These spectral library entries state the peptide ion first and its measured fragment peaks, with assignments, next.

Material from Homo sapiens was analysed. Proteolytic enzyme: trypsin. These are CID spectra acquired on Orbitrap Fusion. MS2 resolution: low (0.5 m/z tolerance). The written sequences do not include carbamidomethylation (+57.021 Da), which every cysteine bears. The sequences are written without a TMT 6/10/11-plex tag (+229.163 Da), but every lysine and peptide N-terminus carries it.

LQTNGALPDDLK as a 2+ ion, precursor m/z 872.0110
376.34(0.354) [y1],
471.35(0.187) [b2 or y2-H2O],
489.40(1.000) [y2],
490.45(0.336) [y2 13C],
604.43(0.562) [y3],
605.51(0.228) [y3 13C],
686.38(0.169) [b4],
720.05(0.201),
772.41(0.406),
786.59(0.557),
806.89(0.564),
812.89(0.204),
814.36(0.362) [b6],
815.33(0.383),
816.38(0.822) [y5],
817.37(0.485) [y5 13C],
818.95(0.339),
827.99(0.135),
831.10(0.363),
832.35(0.215),
836.65(0.403),
840.19(0.402),
841.13(0.160),
842.16(0.330),
843.45(0.335),
844.38(0.231),
845.63(0.357),
847.02(0.168),
847.91(0.328),
848.90(0.407),
850.82(0.763),
854.44(0.621),
855.65(0.172),
856.51(0.318),
857.67(0.191),
859.39(0.456),
860.28(0.145),
860.96(0.164),
863.56(0.780),
890.26(0.139),
893.69(0.221),
919.36(0.174),
920.34(0.191),
927.32(0.592) [b7],
928.36(0.659),
929.49(0.199),
930.31(0.142),
934.85(0.210),
981.79(0.210),
1058.16(0.157),
1079.50(0.154),
1091.02(0.144),
1129.27(0.154),
1139.24(0.277),
1140.49(0.589),
1172.42(0.163),
1219.41(0.140),
1254.39(0.341) [b10],
1255.37(0.782),
1256.56(0.165),
1273.39(0.158),
1368.57(0.147),
1585.90(0.545),
1587.19(0.158)
Confidence: 0.99

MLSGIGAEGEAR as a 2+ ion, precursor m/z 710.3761
230.20(0.104),
246.21(0.193) [y2],
333.21(0.082) [a1],
361.24(0.198) [b1],
432.27(0.187) [y4],
446.31(0.037) [a2],
474.29(0.168) [b2],
533.31(0.031) [a3],
561.35(0.141) [b3 or y5],
590.14(0.029),
594.04(0.031),
600.09(0.033),
610.32(0.062),
618.52(0.208) [b4],
632.17(0.050),
646.41(0.037),
656.62(0.040),
661.10(0.037),
666.37(0.039),
668.43(0.037),
670.06(0.033),
672.26(0.035) [y7-NH3],
675.25(0.433),
676.42(0.034),
677.30(0.031),
678.57(0.298),
680.39(0.035),
683.56(0.068),
686.01(0.035),
687.23(0.037),
689.40(0.353) [y7],
692.16(0.067),
692.92(1.000),
694.32(0.063),
695.37(0.067),
698.63(0.047),
701.50(0.213) [precursor-H2O++],
703.36(0.032) [a5],
731.27(0.159) [b5],
732.57(0.039),
768.73(0.035),
788.30(0.104) [b6],
802.21(0.033),
859.25(0.275) [y9 or b7],
860.33(0.056),
914.86(0.031),
946.57(0.368) [y10],
960.40(0.043),
988.59(0.361) [b8],
1045.43(0.054) [b9],
1059.25(0.229),
1060.28(0.084),
1146.49(0.052),
1174.26(0.329),
1175.37(0.106),
1190.27(0.078),
1245.30(0.085),
1246.25(0.038),
1261.33(0.043),
1262.33(0.161),
1263.36(0.130),
1264.32(0.169),
1265.31(0.122),
1266.25(0.038)
Confidence: 0.99

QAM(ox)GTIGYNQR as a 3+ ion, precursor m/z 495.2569
175.08(0.035) [y1],
288.53(0.045),
345.05(0.062),
358.90(0.133) [b5-H2O++],
367.77(0.144) [b5++],
376.07(0.196) [y6++],
401.50(0.213),
410.30(0.057),
415.41(0.637) [b6-H2O++],
417.21(0.069) [y3],
424.34(0.211) [b6++],
426.43(0.042) [y7++],
429.46(0.035),
430.70(0.056),
433.45(0.047),
437.52(0.084),
441.11(0.045),
442.54(0.045),
443.94(0.132) [b7-H2O++],
446.01(0.037),
447.34(0.080),
449.22(0.056),
450.50(0.037),
452.06(0.056),
452.99(0.234) [b7++],
454.98(0.121) [y8++],
456.96(0.042),
459.55(0.066),
460.54(0.056),
462.07(0.053),
463.27(0.143),
464.60(0.091),
467.17(0.043),
468.43(0.171),
469.62(0.037),
470.50(0.036),
474.10(0.508),
477.43(0.251),
479.37(0.243),
480.60(0.103),
481.38(0.067),
483.21(0.200),
484.24(0.207),
486.52(0.329),
489.35(1.000) [precursor-H2O+++],
504.37(0.060),
510.90(0.042),
516.35(0.037),
534.74(0.059),
577.18(0.051),
580.24(0.134) [y4],
581.23(0.037) [y4 13C],
590.70(0.052),
593.35(0.046),
601.85(0.088),
606.00(0.038),
607.37(0.057),
637.27(0.480) [y5],
638.38(0.087) [y5 13C],
716.31(0.070),
734.31(0.075) [b5],
750.22(0.050),
775.18(0.054),
815.30(0.035)
Confidence: 0.99

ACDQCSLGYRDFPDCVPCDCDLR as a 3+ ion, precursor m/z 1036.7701
563.26(0.036) [y4],
576.30(0.061) [b3],
648.05(0.016),
720.91(0.012),
729.89(0.012),
778.40(0.127) [b11++],
789.42(0.015),
851.73(0.026) [b12++],
864.32(0.044) [b5],
921.20(0.015),
927.00(0.021),
935.21(0.033) [y7],
948.50(0.042),
957.54(0.115),
958.29(0.086) [b14++],
972.32(0.024),
991.15(0.026),
991.76(0.036),
992.40(1.000),
995.21(0.024),
996.33(0.014),
999.62(0.011),
1000.55(0.037),
1002.97(0.028),
1004.50(0.036),
1006.23(0.052),
1009.37(0.027),
1015.34(0.019),
1016.10(0.019),
1017.30(0.011),
1018.51(0.065),
1020.52(0.100),
1024.98(0.042),
1064.12(0.013),
1073.05(0.011),
1073.67(0.014),
1087.18(0.037),
1177.14(0.015),
1194.17(0.094) [y19-H2O++ or y9],
1195.51(0.040),
1258.17(0.041) [y20-H2O++],
1259.04(0.012),
1266.95(0.043) [y20++],
1273.46(0.118) [b19++],
1339.48(0.011),
1402.33(0.012),
1404.51(0.015),
1406.30(0.019),
1411.25(0.272) [b21++],
1468.36(0.018),
1476.20(0.031),
1477.12(0.022),
1478.03(0.014),
1553.69(0.036) [y12],
1554.60(0.013) [y12 13C],
1555.63(0.017),
1564.66(0.011)
Confidence: 0.99